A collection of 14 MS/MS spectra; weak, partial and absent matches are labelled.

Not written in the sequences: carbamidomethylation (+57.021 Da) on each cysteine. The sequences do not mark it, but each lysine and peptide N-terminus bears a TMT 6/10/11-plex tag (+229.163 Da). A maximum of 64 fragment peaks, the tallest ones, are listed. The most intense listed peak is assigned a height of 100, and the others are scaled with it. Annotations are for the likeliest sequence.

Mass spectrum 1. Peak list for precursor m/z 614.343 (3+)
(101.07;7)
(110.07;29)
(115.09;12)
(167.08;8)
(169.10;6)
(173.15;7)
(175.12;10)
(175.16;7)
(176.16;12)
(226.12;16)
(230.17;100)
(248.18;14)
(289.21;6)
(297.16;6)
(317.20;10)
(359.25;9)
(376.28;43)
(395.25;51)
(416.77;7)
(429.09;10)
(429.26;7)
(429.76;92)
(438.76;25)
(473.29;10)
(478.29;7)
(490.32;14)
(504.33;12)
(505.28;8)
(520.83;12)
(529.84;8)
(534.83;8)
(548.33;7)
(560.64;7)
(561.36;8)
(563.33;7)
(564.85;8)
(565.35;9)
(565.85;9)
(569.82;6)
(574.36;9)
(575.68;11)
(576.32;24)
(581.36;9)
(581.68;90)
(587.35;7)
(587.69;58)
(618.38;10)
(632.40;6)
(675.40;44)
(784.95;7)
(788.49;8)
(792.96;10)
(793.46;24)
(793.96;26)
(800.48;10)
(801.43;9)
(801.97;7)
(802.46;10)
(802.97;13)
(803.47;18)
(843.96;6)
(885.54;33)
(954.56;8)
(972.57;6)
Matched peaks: intact tag at 230.17, a1 at 289.21, b1 at 317.20, y1 at 376.28, b3²⁺ at 395.25, b4-H3PO4²⁺ at 429.76, y2-NH3 at 473.29, b5-H3PO4²⁺ at 478.29, y2 at 490.32, b6-H3PO4²⁺ at 534.83, y3 at 561.36, b7-H3PO4²⁺ at 563.33, prec-H3PO4³⁺ at 581.68, y4 at 618.38, y5 at 675.40, y6 at 788.49, y7 at 885.54, y8-H3PO4 at 954.56
Top candidate: SKDS(ph)PLGGANK
Assignment confidence: confident, 99%
Chemical formula: C68[13C]12H137N17[15N]3O26P
Intensity explained: 50%

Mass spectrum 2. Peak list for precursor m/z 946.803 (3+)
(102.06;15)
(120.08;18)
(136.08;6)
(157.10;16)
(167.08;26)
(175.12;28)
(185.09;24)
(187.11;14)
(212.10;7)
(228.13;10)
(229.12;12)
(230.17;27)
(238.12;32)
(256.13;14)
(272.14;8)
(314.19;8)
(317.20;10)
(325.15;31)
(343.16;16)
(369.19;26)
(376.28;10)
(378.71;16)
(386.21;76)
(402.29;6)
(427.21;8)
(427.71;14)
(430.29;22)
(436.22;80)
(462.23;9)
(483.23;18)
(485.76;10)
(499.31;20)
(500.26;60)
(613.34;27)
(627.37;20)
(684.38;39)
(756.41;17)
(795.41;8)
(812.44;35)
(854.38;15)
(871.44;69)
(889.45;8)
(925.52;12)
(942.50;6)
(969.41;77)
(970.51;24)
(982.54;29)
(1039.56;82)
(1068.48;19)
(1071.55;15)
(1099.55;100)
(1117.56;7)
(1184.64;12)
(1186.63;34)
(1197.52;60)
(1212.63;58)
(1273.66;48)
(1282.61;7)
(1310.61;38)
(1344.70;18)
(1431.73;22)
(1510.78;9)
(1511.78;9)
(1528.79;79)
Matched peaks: Imm-E at 102.06, Imm-F at 120.08, internal-PS-CO at 157.10, internal-PS-H2O at 167.08, y1 at 175.12, internal-PS at 185.09, internal-NP at 212.10, internal-LN at 228.13, internal-VE at 229.12, intact tag at 230.17, internal-PSA-H2O at 238.12, internal-PSA at 256.13, y2-NH3 at 272.14, b1 at 317.20, internal-PSAS at 343.16, y3-NH3 at 369.19, y3 at 386.21, a2 at 402.29, b2 at 430.29, y4-NH3 at 483.23, b3-H3PO4 at 499.31, y4 at 500.26, y5 at 613.34, b4-H3PO4 at 627.37, y6 at 684.38, b5-H3PO4 at 756.41, y7-NH3 at 795.41, y7 at 812.44, b5 at 854.38, b6-H3PO4 at 871.44, y8 at 925.52, b6 at 969.41, b7-H3PO4 at 970.51, y9 at 982.54, y10 at 1039.56, b7 at 1068.48, b8-H3PO4 at 1099.55, y11 at 1186.63, b8 at 1197.52, b9-H3PO4 at 1212.63, y12 at 1273.66, a9 at 1282.61, b9 at 1310.61, y13 at 1344.70, y14 at 1431.73, y15-H2O at 1510.78, y15-H2O iso1 at 1511.78, y15 at 1528.79
Top candidate: SIS(ph)QEDVELPSASFGGLQALNPNR
Assignment confidence: confident, 99%
Chemical formula: C116[13C]4H194N32[15N]O44P
Intensity explained: 85%

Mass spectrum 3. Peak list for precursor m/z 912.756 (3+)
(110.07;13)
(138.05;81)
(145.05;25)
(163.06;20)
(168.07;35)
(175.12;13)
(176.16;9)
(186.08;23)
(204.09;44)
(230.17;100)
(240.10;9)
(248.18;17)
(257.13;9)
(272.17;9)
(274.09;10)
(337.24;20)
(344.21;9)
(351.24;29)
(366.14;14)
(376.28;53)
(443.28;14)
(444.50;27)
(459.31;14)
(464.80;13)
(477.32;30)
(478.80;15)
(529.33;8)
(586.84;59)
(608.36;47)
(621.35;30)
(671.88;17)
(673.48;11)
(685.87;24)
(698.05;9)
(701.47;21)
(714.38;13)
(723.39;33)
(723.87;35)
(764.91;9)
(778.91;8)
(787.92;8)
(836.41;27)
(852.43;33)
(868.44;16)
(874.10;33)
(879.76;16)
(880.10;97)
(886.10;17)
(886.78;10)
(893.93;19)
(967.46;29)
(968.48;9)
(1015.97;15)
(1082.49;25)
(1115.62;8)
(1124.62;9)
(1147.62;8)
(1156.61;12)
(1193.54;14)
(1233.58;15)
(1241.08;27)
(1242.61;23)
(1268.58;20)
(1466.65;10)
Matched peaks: intact tag at 230.17, b1 at 344.21, b2²⁺ at 351.24, y1 at 376.28, b4²⁺ at 443.28, y2-H2O at 459.31, y2 at 477.32, b5²⁺ at 478.80, b6²⁺ at 529.33, b7²⁺ at 586.84, y3 at 608.36, b8-H3PO4²⁺ at 621.35, a2 at 673.48, b9-H3PO4²⁺ at 685.87, b2 at 701.47, b10-H3PO4²⁺ at 714.38, y4 at 723.39, b12-H3PO4²⁺ at 836.41, y5 at 852.43, prec-H3PO4³⁺ at 880.10, b13-H3PO4²⁺ at 893.93, y6 at 967.46, b15-H3PO4²⁺ at 1015.97, y7 at 1082.49
Top candidate: NKPSATDS(ph)EGEDDEDMTK
Assignment confidence: confident, 99%
Chemical formula: C100[13C]12H182N24[15N]3O47PS
Intensity explained: 51%

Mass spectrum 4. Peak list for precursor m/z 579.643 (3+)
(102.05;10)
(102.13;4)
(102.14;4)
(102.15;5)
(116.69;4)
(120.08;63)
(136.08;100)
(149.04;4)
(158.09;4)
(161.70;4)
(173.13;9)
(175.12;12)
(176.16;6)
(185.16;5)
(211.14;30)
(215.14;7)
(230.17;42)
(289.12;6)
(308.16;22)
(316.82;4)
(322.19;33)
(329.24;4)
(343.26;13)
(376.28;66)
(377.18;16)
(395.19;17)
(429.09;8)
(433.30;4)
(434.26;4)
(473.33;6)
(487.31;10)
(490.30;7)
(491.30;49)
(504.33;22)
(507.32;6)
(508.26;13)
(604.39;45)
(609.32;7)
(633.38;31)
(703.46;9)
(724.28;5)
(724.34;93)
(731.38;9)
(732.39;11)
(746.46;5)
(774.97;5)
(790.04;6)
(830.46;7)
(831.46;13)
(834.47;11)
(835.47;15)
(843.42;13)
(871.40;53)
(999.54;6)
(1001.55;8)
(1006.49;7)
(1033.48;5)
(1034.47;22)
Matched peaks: Imm-F at 120.08, Imm-Y at 136.08, intact tag at 230.17, y1 at 376.28, y2 at 491.30, b2 at 508.26, y3 at 604.39, y4 at 703.46, b4 at 724.34, b5 at 871.40, b6 at 1034.47
Top candidate: YDTDFYVLDK
Assignment confidence: confident, 99%
Chemical formula: C76[13C]8H123N13[15N]2O24
Intensity explained: 55%

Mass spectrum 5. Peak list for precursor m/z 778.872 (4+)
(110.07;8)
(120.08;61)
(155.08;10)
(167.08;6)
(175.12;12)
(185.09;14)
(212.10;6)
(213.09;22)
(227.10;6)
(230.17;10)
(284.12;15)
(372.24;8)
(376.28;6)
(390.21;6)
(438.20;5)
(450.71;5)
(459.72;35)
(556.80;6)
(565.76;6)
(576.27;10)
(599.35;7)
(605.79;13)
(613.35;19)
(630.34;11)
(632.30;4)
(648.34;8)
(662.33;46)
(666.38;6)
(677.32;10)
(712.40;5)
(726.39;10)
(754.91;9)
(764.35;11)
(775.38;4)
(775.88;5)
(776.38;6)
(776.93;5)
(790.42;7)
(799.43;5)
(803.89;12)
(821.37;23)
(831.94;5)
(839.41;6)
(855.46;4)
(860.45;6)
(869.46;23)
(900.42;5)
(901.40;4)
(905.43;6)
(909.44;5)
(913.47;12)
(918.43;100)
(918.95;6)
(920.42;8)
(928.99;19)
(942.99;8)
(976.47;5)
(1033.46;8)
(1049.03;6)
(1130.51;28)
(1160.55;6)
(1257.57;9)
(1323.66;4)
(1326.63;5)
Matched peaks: Imm-F at 120.08, internal-PG at 155.08, y1 at 175.12, internal-PD-CO at 185.09, internal-PD at 213.09, internal-PE at 227.10, intact tag at 230.17, internal-PEG at 284.12, y3 at 390.21, y9-H2O²⁺ at 450.71, y9²⁺ at 459.72, b8-H3PO4²⁺ at 556.80, y11²⁺ at 565.76, y5 at 576.27, b8²⁺ at 605.79, b9-H3PO4²⁺ at 613.35, b3 at 630.34, b9²⁺ at 662.33, y6 at 677.32, b11-H3PO4²⁺ at 726.39, b12-H3PO4²⁺ at 754.91, y7 at 764.35, b11²⁺ at 775.38, b11²⁺ iso1 at 775.88, b13-H3PO4²⁺ at 790.42, b12²⁺ at 803.89, y8 at 821.37, b13²⁺ at 839.41, b5-H2O at 855.46, b15-H3PO4²⁺ at 869.46, y9-H2O at 900.42, y9-NH3 at 901.40, b15-H2O²⁺ at 909.44, b6-NH3 at 913.47, y9 at 918.43, b16-H3PO4²⁺ at 942.99, y10 at 1033.46, b18-H3PO4²⁺ at 1049.03, y11 at 1130.51, b9 at 1323.66
Top candidate: REDSRGS(ph)LIPEGATGFPDPGSTGENTR
Assignment confidence: leaning, 70%
Alternative assignments: REDS(ph)RGSLIPEGATGFPDPGSTGENTR (doubtful, 30%)

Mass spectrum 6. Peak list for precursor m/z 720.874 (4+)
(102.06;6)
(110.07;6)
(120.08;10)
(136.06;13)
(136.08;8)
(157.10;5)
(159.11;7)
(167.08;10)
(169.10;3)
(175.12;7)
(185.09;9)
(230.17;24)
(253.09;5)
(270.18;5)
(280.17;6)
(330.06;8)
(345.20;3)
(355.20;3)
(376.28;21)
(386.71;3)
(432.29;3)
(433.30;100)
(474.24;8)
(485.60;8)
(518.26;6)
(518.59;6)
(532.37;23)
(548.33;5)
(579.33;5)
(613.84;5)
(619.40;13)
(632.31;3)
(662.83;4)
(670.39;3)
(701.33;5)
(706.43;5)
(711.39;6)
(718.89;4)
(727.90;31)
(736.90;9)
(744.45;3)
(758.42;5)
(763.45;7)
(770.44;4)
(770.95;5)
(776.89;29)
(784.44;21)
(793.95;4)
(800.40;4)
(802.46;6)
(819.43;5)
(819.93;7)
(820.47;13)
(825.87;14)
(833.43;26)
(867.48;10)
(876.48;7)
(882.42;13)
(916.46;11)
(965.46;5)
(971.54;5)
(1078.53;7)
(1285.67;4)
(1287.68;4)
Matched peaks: Imm-E at 102.06, internal-VG at 157.10, internal-PS-H2O at 167.08, internal-PS at 185.09, intact tag at 230.17, internal-PSIG at 355.20, y1 at 376.28, y2 at 433.30, b2 at 474.24, y3 at 532.37, b7-H3PO4²⁺ at 579.33, y4 at 619.40, b4 at 632.31, b8-H3PO4²⁺ at 662.83, b5-H3PO4 at 701.33, y5 at 706.43, y6 at 763.45, b10-H3PO4²⁺ at 776.89, b6-H3PO4 at 800.40, y7-H2O at 802.46, y7 at 820.47, b10²⁺ at 825.87, b11-H3PO4²⁺ at 833.43, b11²⁺ at 882.42, b13-H2O²⁺ at 965.46
Top candidate: EDSAS(ph)VKS(ph)LDLPSIGGSSVGK
Assignment confidence: fairly confident, 90%
Alternative assignments: EDS(ph)ASVKS(ph)LDLPSIGGSSVGK (doubtful, 5%)
Chemical formula: C109[13C]12H207N26[15N]3O46P2
Intensity explained: 57%

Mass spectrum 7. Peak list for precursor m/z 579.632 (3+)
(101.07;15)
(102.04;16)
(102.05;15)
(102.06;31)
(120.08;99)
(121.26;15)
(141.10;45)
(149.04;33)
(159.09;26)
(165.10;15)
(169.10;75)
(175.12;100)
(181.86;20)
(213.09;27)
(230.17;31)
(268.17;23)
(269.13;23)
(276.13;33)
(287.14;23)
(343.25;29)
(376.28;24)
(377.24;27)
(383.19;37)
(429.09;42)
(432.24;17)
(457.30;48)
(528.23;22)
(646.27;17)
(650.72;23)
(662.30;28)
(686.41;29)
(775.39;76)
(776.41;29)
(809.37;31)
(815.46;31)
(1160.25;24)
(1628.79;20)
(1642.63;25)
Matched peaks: Imm-Q at 101.07, Imm-E at 102.06, Imm-F at 120.08, Imm-W at 159.09, y1 at 175.12, intact tag at 230.17, b1 at 343.25, y3 at 432.24, b2 at 457.30, y5 at 662.30, b4 at 686.41, y6 at 809.37, b5 at 815.46
Top candidate: LNTQEIFDDWAR
Assignment confidence: confident, 99%
Chemical formula: C75[13C]4H118N19[15N]O24
Intensity explained: 41%

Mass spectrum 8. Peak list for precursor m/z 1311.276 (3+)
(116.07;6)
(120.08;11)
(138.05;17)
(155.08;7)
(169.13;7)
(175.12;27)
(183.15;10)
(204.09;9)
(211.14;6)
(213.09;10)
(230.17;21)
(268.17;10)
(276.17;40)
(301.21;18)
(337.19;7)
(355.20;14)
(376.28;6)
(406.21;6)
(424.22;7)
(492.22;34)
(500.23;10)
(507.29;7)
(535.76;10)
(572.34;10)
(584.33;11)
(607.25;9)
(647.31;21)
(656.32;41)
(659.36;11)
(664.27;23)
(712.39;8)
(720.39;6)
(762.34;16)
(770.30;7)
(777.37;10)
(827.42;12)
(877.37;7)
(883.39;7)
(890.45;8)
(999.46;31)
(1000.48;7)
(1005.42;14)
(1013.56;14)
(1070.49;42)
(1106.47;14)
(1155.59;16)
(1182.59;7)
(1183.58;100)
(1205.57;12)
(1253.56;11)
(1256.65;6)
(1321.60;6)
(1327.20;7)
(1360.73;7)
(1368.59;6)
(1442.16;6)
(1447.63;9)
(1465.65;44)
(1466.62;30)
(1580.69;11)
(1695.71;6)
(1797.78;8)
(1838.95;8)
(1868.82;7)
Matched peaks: Imm-F at 120.08, internal-PG at 155.08, y1 at 175.12, internal-LP-CO at 183.15, internal-LP at 211.14, internal-DP at 213.09, intact tag at 230.17, internal-PLG at 268.17, y2 at 276.17, b1 at 301.21, internal-PLGS at 355.20, b4 at 584.33, y5 at 647.31, b5 at 712.39, y6 at 762.34, b6 at 827.42, y7 at 877.37, b8 at 999.46, y8 at 1005.42, b9 at 1070.49, y9 at 1106.47, a10 at 1155.59, b10 at 1183.58, y11 at 1368.59, y12-H2O at 1447.63
Top candidate: APGEQDGDALPLGSSVDILATDDPDFTQDDQQDTR
Assignment confidence: fairly confident, 90%
Chemical formula: C161[13C]4H256N43[15N]O67
Intensity explained: 51%

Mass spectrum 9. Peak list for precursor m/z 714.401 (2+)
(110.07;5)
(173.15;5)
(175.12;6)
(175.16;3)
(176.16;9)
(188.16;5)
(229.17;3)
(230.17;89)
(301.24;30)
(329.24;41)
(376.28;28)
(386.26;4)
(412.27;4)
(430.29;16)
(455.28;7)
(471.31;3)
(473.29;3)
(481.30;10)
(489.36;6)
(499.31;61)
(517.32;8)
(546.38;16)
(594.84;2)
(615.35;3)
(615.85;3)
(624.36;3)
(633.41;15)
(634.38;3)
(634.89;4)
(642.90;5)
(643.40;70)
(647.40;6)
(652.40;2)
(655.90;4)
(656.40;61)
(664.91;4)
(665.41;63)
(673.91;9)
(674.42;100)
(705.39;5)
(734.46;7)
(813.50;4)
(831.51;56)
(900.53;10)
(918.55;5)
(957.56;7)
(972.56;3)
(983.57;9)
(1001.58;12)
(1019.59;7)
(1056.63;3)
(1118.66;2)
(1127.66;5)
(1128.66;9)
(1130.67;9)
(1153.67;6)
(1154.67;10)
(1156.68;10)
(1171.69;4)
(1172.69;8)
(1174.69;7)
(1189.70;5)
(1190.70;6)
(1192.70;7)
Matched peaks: intact tag at 230.17, a1 at 301.24, b1 at 329.24, y1 at 376.28, b2-H2O at 412.27, b2 at 430.29, y2 at 489.36, b3-H3PO4 at 499.31, y3 at 546.38, y4 at 633.41, prec-H3PO4²⁺ at 665.41, prec-H2O²⁺ at 705.39, y5 at 734.46, y6-H2O at 813.50, y6 at 831.51, y7-H3PO4 at 900.53, y8-H3PO4 at 1001.58
Top candidate: VTS(ph)PTSGLK
Assignment confidence: confident, 99%
Chemical formula: C54[13C]8H109N12[15N]2O21P
Intensity explained: 49%

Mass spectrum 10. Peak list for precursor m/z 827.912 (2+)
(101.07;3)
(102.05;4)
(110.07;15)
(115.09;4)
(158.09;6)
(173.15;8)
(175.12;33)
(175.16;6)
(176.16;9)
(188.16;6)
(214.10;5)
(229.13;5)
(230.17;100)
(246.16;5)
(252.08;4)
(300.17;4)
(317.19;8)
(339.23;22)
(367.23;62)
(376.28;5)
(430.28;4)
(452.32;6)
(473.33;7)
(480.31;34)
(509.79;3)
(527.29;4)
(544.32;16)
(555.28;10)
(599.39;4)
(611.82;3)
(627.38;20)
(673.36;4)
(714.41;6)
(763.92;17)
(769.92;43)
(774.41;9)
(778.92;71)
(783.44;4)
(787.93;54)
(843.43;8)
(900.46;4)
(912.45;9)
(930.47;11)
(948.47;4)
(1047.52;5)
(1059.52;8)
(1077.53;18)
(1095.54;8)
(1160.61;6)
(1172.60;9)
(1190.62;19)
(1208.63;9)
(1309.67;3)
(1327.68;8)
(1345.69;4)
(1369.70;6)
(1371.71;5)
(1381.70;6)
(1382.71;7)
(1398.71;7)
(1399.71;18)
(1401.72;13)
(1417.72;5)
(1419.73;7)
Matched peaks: Imm-E at 102.05, Imm-H at 110.07, y1-NH3 at 158.09, y1 at 175.12, y2-NH3 at 229.13, intact tag at 230.17, y2 at 246.16, y3-NH3 at 300.17, y3 at 317.19, a1 at 339.23, b1 at 367.23, y4 at 430.28, a2 at 452.32, b2 at 480.31, y5-NH3 at 527.29, y5 at 544.32, a3 at 599.39, b3 at 627.38, y6 at 673.36, b4 at 714.41, y7 at 774.41, prec-H3PO4²⁺ at 778.92, b5-H3PO4 at 783.44, y8-H3PO4 at 843.43, y9-H3PO4 at 930.47, y10-H3PO4 at 1077.53, y11-H3PO4 at 1190.62
Top candidate: HLFSS(ph)TENLAAR
Assignment confidence: fairly confident, 95%
Chemical formula: C66[13C]4H113N19[15N]O24P
Intensity explained: 60%

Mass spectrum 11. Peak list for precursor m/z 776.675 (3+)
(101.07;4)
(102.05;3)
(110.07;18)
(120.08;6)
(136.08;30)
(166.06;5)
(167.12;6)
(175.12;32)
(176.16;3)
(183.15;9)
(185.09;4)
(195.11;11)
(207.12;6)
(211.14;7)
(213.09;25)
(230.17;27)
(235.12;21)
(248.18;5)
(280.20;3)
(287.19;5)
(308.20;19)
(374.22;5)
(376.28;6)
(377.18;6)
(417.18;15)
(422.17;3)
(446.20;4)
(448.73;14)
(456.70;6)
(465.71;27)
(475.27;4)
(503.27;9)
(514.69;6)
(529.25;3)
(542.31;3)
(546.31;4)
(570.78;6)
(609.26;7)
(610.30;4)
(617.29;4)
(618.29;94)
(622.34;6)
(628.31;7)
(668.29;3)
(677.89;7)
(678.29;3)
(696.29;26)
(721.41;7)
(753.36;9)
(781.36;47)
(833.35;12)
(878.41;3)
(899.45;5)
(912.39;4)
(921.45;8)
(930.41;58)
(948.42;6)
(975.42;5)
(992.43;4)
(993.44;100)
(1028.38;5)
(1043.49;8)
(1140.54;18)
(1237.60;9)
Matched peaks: Imm-E at 102.05, Imm-H at 110.07, Imm-Y at 136.08, internal-PP-CO at 167.12, y1 at 175.12, internal-PL-CO at 183.15, internal-PD-CO at 185.09, internal-PP at 195.11, internal-PH-CO at 207.12, internal-PL at 211.14, internal-PD at 213.09, intact tag at 230.17, internal-PH at 235.12, b1 at 287.19, internal-PPL at 308.20, b2 at 374.22, y3 at 377.18, y7-H3PO4²⁺ at 417.18, y4-H3PO4 at 446.20, y8-H3PO4²⁺ at 465.71, a3 at 475.27, b3 at 503.27, y8²⁺ at 514.69, internal-PPLPH at 542.31, y10-H3PO4²⁺ at 570.78, y5-H3PO4 at 609.26, b4 at 618.29, y11²⁺ at 668.29, y6-H3PO4 at 696.29, a5 at 753.36, b5 at 781.36, y7-H3PO4 at 833.35, b6 at 878.41, y8-H3PO4 at 930.41, b7-H2O at 975.42, b7 at 993.44, y8 at 1028.38, y9-H3PO4 at 1043.49, y10-H3PO4 at 1140.54, y11-H3PO4 at 1237.60
Top candidate: GSEDYPDPPLPHSYS(ph)SDR
Assignment confidence: fairly confident, 90%
Alternative assignments: GSEDYPDPPLPHSYSS(ph)DR (doubtful, 5%)
Chemical formula: C95[13C]4H144N24[15N]O38P
Intensity explained: 85%

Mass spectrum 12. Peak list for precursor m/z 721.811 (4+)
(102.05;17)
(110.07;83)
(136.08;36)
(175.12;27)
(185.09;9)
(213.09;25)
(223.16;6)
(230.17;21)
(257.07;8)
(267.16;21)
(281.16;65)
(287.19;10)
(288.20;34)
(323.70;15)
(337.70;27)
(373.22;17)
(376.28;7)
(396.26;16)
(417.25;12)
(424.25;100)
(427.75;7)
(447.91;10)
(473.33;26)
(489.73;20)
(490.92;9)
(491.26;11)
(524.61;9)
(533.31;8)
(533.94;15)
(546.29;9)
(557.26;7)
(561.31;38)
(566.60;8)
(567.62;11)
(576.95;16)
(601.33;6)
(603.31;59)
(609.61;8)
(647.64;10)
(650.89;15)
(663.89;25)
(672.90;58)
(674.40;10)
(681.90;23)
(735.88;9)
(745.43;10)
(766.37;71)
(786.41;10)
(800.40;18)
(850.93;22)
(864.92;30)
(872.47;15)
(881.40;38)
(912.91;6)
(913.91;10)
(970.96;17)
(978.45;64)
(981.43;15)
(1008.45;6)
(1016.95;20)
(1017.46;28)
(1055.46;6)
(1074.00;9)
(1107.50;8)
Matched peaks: Imm-E at 102.05, Imm-H at 110.07, Imm-Y at 136.08, y1 at 175.12, internal-PD-CO at 185.09, internal-PD at 213.09, intact tag at 230.17, b3²⁺ at 281.16, b1 at 287.19, y2 at 288.20, b4²⁺ at 337.70, b5²⁺ at 373.22, a2 at 396.26, y3 at 417.25, b2 at 424.25, y8²⁺ at 489.73, a3 at 533.31, y4 at 546.29, b3 at 561.31, y5 at 603.31, b4 at 674.40, b5 at 745.43, y6 at 766.37, y7 at 881.40, y8 at 978.45, y9 at 1107.50
Top candidate: GHHLAHY(ph)RAS(ph)EEEPDYGEELR
Assignment confidence: confident, 99%
Chemical formula: C115[13C]4H177N34[15N]O45P2
Intensity explained: 60%

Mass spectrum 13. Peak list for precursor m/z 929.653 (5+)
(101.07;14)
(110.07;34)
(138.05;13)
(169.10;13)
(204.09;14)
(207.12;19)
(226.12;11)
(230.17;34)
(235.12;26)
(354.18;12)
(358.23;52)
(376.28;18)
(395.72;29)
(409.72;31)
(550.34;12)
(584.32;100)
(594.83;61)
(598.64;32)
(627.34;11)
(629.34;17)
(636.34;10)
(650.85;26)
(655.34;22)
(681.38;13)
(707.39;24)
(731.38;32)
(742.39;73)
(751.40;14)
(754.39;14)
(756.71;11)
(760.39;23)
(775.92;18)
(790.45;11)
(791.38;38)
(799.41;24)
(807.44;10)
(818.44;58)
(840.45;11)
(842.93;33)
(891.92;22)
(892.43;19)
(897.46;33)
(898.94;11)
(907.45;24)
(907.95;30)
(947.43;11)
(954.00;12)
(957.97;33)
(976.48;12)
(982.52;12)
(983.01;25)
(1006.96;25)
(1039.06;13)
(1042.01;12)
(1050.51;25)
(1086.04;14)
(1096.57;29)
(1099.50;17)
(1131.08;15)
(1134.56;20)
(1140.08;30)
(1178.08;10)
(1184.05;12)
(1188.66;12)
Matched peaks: Imm-Q at 101.07, Imm-H at 110.07, internal-PA at 169.10, internal-PH-CO at 207.12, internal-PQ at 226.12, intact tag at 230.17, internal-PH at 235.12, internal-PAGQ at 354.18, b1 at 358.23, y1 at 376.28, b5²⁺ at 409.72, y3 at 550.34, b3 at 584.32, y8²⁺ at 594.83, b14³⁺ at 598.64, y9-H3PO4²⁺ at 629.34, b15³⁺ at 636.34, b10²⁺ at 650.85, b16³⁺ at 655.34, b4 at 681.38, b11²⁺ at 707.39, b18³⁺ at 731.38, y11-H3PO4²⁺ at 742.39, b19³⁺ at 760.39, b12²⁺ at 775.92, y11²⁺ at 791.38, y12-H3PO4²⁺ at 799.41, y5 at 807.44, b5 at 818.44, y13-H3PO4²⁺ at 842.93, y13²⁺ at 891.92, b14²⁺ at 897.46, y14-H3PO4²⁺ at 907.45, y14-H3PO4²⁺ iso1 at 907.95, y14-H2O²⁺ at 947.43, b15²⁺ at 954.00, y15-H3PO4²⁺ at 957.97, b16²⁺ at 982.52, b16²⁺ iso1 at 983.01, y15²⁺ at 1006.96, b17²⁺ at 1039.06, y17-H3PO4²⁺ at 1050.51, y18-H3PO4²⁺ at 1086.04, b18²⁺ at 1096.57, y17²⁺ at 1099.50, b19-H2O²⁺ at 1131.08, y19-H3PO4²⁺ at 1134.56, b19²⁺ at 1140.08, y20-H3PO4²⁺ at 1178.08, y8 at 1188.66
Top candidate: QPEPHPGSLQLHQDLGLDSPAGQTESNPES(ph)PQREQSSK
Assignment confidence: confident, 99%
Chemical formula: C187[13C]8H310N55[15N]2O72P
Intensity explained: 87%

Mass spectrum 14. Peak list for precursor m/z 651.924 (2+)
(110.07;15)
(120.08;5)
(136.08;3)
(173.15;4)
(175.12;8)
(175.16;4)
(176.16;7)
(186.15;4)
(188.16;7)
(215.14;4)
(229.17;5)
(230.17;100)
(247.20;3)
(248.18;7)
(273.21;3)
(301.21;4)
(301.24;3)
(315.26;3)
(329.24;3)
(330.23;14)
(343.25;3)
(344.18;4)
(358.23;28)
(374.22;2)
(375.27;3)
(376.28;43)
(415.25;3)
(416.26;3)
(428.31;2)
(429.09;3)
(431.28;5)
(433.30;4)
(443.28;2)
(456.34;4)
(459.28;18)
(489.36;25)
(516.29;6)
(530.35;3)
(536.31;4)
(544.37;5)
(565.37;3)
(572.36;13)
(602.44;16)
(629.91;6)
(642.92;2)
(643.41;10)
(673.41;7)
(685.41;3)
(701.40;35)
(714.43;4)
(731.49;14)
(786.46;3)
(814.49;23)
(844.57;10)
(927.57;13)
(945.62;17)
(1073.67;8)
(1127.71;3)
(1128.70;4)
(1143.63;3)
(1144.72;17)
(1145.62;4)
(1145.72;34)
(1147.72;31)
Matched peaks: internal-TL at 215.14, intact tag at 230.17, a1 at 330.23, internal-TLE at 344.18, b1 at 358.23, y1 at 376.28, a2 at 431.28, b2 at 459.28, y2 at 489.36, a3 at 544.37, b3 at 572.36, y3 at 602.44, prec-H2O²⁺ at 642.92, prec-NH3²⁺ at 643.41, a4 at 673.41, b4 at 701.40, y4 at 731.49, b5 at 814.49, y5 at 844.57, b6 at 927.57, y6 at 945.62
Top candidate: QTLEILK
Assignment confidence: fairly confident, 85%
Alternative assignments: QTIELLK (doubtful, 15%)
Chemical formula: C54[13C]8H109N11[15N]2O16
Intensity explained: 61%

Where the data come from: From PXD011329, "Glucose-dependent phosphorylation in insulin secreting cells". The sample was sourced from Rattus norvegicus. The proteins had been digested by trypsin. Source instrument: LTQ Orbitrap Elite.